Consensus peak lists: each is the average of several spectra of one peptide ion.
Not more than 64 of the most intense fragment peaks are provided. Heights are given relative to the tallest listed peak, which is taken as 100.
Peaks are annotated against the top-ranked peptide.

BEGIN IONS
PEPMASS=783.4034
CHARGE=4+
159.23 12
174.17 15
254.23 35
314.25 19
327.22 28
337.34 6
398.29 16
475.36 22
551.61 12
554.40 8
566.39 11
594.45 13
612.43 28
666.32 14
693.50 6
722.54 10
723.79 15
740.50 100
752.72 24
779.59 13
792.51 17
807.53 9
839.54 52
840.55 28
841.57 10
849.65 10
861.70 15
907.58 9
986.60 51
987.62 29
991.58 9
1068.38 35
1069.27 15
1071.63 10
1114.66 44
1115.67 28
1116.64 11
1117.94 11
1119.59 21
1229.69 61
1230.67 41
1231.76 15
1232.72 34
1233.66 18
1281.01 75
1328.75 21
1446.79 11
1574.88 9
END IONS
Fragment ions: y3(2+) 174.17, y5 475.36, y6 612.43, y8 740.50, y9 839.54, y10 986.60, y12 1114.66, y13 1229.69, y14 1328.75, y19(2+) 849.65, y24(2+) 1068.38, y25(2+) 1117.94, y28(2+) 1281.01, b3 314.25, y6-H2O 594.45, y7-NH3 666.32, y8-H2O 722.54, b4-NH3 398.29, b6-NH3 554.40, y9+i 840.55, y10+i 987.62, y12+i 1115.67, y13+i 1230.67
Peptide: TVLTGVPDNVSAAHAAGAGLVDGAFVGAHAGEAK
How sure: 90%
Chemical formula: C136H216N40O45; Calculated monoisotopic mass: 3129.5843 Da; Residues the ladder does not order: T1-L3, T4-V6, P7-N9, S11-A15, A16-L20, G23-A24, G27-A28, A30-G31, E32-K34

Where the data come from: In terms of species, the sample is from Zea mays. The fragments were produced by HCD. The fragment scans are low resolution (about ±0.5 m/z).